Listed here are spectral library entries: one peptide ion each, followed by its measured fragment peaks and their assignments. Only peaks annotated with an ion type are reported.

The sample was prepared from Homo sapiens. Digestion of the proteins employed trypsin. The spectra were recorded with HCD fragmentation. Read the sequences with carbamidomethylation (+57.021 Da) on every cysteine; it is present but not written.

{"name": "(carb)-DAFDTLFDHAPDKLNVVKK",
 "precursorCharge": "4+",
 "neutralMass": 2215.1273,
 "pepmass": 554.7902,
 "ms2": [[120.080,100,"imm. F"],[129.102,37,"y1-18"],[130.086,12,"y1-17"],[131.045,20,"a1"],[147.112,15,"y1"],[159.040,23,"b1"],[230.076,15,"b2"],[257.196,6,"y2-18"],[275.207,20,"y2"],[324.129,6,"internal DHA"],[364.149,7,"internal FDT"],[374.275,7,"y3"],[400.160,12,"internal FDH"],[471.197,10,"internal FDHA"],[520.825,8,"y9^2"],[587.384,10,"y5"],[624.872,14,"y11^2"],[667.375,8,"internal PDKLNV"],[682.387,9,"y12^2"],[755.920,21,"y13^2"],[812.462,13,"y14^2"],[862.984,7,"y15^2"],[863.488,9,"y15^2 isotope"],[920.499,8,"y16^2"],[1040.643,27,"y9"],[1111.680,7,"y10"]]}
Confidence: secure

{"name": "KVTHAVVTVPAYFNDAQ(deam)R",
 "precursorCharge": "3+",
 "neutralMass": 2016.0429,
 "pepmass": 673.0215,
 "ms2": [[136.075,22,"imm. Y"],[175.119,32,"y1"],[332.160,11,"internal PAY"],[375.198,17,"y3"],[409.218,8,"internal VTHA"],[409.747,19,"b8-18^2"],[418.752,12,"b8^2"],[537.311,11,"b5"],[541.746,10,"y9^2"],[604.268,22,"y5"],[636.382,17,"b6"],[735.454,10,"b7"],[751.335,40,"y6"],[818.485,22,"b8-18"],[836.495,16,"b8"],[914.397,39,"y7"],[917.554,11,"b9-18"],[935.565,30,"b9"],[985.434,24,"y8"],[1082.487,100,"y9"]]}
Confidence: secure

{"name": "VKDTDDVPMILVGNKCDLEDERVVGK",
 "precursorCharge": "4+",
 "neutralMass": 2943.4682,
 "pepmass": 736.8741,
 "ms2": [[204.134,26,"y2"],[217.081,36,"internal DT"],[228.170,25,"b2"],[229.100,47,"internal PM"],[303.203,8,"y3"],[332.108,44,"internal DTD"],[342.183,41,"internal PMI"],[343.197,18,"b3"],[344.210,33,"y6^2"],[435.712,14,"b8^2"],[447.135,64,"internal DTDD"],[455.267,18,"internal PMIL"],[522.787,16,"y9^2"],[554.337,13,"internal PMILV"],[558.369,8,"y5"],[559.268,16,"b5"],[573.293,8,"y15^3"],[610.983,14,"y16^3"],[656.294,15,"b6-18"],[674.295,51,"b6"],[687.414,59,"y6"],[724.365,16,"y12^2"],[724.709,29,"y19^3"],[755.356,8,"b7-18"],[773.365,93,"b7"],[801.378,14,"y14-17^2"],[802.441,30,"y7"],[809.895,85,"y14^2"],[850.422,7,"y15-18^2"],[850.918,14,"y15-17^2"],[859.429,71,"y15^2"],[907.455,17,"y16-17^2"],[915.972,55,"y16^2"],[916.475,67,"y16^2 isotope"],[931.485,21,"y8"],[972.520,30,"y17^2"],[1001.459,66,"b9"],[1044.565,21,"y9"],[1086.557,100,"y19^2"],[1114.542,34,"b10"],[1159.586,14,"y10"],[1227.627,17,"b11"],[1319.620,38,"y11"],[1618.774,7,"y14"]]}
Confidence: secure